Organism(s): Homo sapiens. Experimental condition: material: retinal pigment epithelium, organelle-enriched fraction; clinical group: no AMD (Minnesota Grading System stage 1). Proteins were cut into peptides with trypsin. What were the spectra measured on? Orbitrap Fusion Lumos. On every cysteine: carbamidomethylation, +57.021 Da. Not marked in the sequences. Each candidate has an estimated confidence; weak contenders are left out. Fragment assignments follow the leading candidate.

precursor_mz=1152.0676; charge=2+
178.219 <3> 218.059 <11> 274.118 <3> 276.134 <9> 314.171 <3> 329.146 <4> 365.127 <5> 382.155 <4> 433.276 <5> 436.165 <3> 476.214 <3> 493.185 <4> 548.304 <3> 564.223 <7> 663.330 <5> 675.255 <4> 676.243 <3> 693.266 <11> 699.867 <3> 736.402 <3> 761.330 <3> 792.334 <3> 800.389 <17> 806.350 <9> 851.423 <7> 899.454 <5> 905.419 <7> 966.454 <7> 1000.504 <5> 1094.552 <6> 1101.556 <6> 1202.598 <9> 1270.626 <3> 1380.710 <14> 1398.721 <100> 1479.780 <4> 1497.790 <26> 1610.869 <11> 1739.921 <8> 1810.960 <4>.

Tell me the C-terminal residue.
K, that is, lysine.

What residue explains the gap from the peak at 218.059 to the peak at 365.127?
The observed gap, 147.068, agrees with the residue mass of phenylalanine (F), 147.068.

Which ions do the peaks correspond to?
b2	218.059
internal FQ	276.134
internal AEI	314.171
internal QAE	329.146
b3	365.127
y4	433.276
internal CFQ	436.165
internal FQAE	476.214
b4	493.185
y5	548.304
b5	564.223
y6	663.330
b6-H2O	675.255
b6-NH3	676.243
b6	693.266
y13^2	699.867
y7	800.389
b7	806.350
y8	899.454
b8	905.419
y9	1000.504
y13-H2O	1380.710
y13	1398.721
y14-H2O	1479.780
y14	1497.790
y15	1610.869
y16	1739.921
y17	1810.960

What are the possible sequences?
GCFQAEIVPVTTTVHDDKGTK
Estimated confidence: 99%
Runners-up: none